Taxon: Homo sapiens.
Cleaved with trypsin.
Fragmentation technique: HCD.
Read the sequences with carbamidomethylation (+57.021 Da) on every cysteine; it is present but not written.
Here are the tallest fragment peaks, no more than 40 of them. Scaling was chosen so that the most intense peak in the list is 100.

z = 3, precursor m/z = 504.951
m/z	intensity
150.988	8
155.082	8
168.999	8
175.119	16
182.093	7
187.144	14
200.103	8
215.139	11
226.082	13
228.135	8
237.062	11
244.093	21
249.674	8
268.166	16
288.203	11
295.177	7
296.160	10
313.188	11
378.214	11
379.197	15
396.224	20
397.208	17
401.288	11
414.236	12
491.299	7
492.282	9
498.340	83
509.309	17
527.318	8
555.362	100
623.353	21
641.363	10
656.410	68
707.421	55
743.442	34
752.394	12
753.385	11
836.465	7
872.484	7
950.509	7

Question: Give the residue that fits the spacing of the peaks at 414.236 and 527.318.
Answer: The observed gap, 113.082, agrees with the residue mass of leucine or isoleucine (L/I), 113.084.

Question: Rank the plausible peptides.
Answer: QAITLNESTGPLLR (prob. 99%)

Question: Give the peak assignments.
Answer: {"y5": 555.362, "y4": 498.340, "y6": 656.410, "y7": 743.442, "int(NE)": 244.093, "b6-H2O": 623.353, "b4-H2O": 396.224, "b5-H2O": 509.309, "b4-NH3": 397.208, "int(GPL)": 268.166, "y1": 175.119, "int(IT-CO)": 187.144, "int(NE-H2O)": 226.082, "b4": 414.236, "b7-H2O": 752.394, "b3": 313.188, "y3": 401.288, "int(IT)": 215.139, "y2": 288.203, "b7-NH3": 753.385, "b6": 641.363, "b3-NH3": 296.160, "b5": 527.318, "y4(2+)": 249.674, "b2": 200.103, "int(GP)": 155.082, "int(LN)": 228.135, "y8": 872.484, "b2-H2O": 182.093, "b3-H2O": 295.177}

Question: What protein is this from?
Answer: Sentrin-specific protease 6 (SENP6, Q9GZR1), residues 240 to 253.

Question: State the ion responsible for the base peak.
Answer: You are looking at y5 at m/z 555.362, which corresponds to the last 5 residues (GPLLR), charge 1+.